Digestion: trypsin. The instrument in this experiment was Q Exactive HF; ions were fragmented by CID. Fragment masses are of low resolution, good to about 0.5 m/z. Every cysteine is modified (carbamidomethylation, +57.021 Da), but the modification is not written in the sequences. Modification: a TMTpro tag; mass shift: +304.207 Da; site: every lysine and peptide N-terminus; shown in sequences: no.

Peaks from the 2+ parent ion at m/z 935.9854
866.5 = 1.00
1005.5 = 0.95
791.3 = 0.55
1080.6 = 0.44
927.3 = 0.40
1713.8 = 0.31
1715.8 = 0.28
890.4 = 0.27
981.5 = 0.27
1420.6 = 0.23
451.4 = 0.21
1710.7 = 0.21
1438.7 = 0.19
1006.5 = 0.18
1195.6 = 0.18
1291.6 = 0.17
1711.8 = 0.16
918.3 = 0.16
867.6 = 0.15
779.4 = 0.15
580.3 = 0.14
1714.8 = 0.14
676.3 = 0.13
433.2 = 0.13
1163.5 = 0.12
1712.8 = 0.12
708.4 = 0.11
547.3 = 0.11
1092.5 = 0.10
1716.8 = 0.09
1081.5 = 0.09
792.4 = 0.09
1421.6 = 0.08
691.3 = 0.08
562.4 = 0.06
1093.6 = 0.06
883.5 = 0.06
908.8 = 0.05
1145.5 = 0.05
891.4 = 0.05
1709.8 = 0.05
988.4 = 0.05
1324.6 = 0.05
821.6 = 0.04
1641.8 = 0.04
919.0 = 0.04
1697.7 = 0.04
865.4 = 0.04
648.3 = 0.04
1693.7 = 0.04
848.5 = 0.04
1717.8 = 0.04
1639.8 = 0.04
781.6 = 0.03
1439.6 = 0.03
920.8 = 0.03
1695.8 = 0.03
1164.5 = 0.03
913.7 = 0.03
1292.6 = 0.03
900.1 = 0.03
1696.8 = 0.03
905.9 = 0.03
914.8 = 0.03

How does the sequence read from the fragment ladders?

The precursor m/z of 935.9854 at charge 2+ translates to a neutral mass of 1869.956 Da.

y ladder (C-terminus first), start = water + proton (19.018):
y1 451.4: +432.4 = K(+304.21)
y2 580.3: +128.9 = E
y3 708.4: +128.1 = Q
y4 779.4: +71.0 = A
y5 866.5: +87.1 = S
y6 981.5: +115.0 = D
y7 1080.6: +99.1 = V
y8 1195.6: +115.0 = D
y9 1324.6: +129.0 = E
y10 1438.7: +114.1 = N
Step from the last y ion to MH+: 432.3 = Q with the terminal +304.21

b ions, from the N-terminus, starting at a proton (1.007):
b1 433.2: +432.2 = Q with the terminal +304.21
b2 547.3: +114.1 = N
b3 676.3: +129.0 = E
b4 791.3: +115.0 = D
b5 890.4: +99.1 = V
b6 1005.5: +115.1 = D
b7 1092.5: +87.0 = S
b8 1163.5: +71.0 = A
b9 1291.6: +128.1 = Q
b10 1420.6: +129.0 = E
Going from the last b ion to the whole peptide (MH+ minus water): 432.4 = K(+304.21)

matched_peptide = QNEDVDSAQEK; calculated_mass = 1869.957 Da.

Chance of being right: 99%
Interpreted peaks:
mz,ion
866.5,y_5
1005.5,b_6
791.3,b_4
1080.6,y_7
927.3,precursor-H2O++
890.4,b_5
981.5,y_6
1420.6,b_10
451.4,y_1
1438.7,y_10
1006.5,b_6 13C
1195.6,y_8
1291.6,b_9
867.6,y_5 13C
779.4,y_4
580.3,y_2
676.3,b_3
433.2,b_1
1163.5,b_8
708.4,y_3
547.3,b_2
1092.5,b_7
1081.5,y_7 13C
792.4,b_4 13C
1421.6,b_10 13C
691.3,y_3-NH3
562.4,y_2-H2O
1093.6,b_7 13C
1145.5,b_8-H2O
891.4,b_5 13C
988.4,b_6-NH3
1324.6,y_9
648.3,a_3
848.5,y_5-H2O
1439.6,y_10 13C
1164.5,b_8 13C
1292.6,b_9 13C